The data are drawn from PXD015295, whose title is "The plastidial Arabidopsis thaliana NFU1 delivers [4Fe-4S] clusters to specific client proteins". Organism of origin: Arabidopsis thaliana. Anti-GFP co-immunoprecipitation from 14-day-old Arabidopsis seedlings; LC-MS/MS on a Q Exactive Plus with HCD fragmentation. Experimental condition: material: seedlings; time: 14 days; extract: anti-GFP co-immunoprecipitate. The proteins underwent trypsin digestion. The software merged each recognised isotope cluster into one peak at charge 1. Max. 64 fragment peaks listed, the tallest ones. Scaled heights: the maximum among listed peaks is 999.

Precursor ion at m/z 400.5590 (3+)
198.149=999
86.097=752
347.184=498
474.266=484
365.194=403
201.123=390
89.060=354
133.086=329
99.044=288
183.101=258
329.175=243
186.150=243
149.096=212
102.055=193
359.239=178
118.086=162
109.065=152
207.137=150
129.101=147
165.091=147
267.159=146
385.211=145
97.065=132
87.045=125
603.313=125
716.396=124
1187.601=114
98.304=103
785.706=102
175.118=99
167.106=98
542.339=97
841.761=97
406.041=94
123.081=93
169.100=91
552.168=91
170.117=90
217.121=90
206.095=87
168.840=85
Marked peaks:
175.12: y1
359.24: y3
474.27: y4
603.31: y5
716.40: y6
385.21: b4
201.12: a2
86.10: L/I immonium
102.06: E immonium
Candidate: DLVGVLEDAIR, 0.99
Modified residues: none
Elemental formula: C52H90N14O18
Error: -0.5 ppm
Bonds covered: 6 of 10
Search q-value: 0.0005
Stretches of unproven order: D1-G4, A9-I10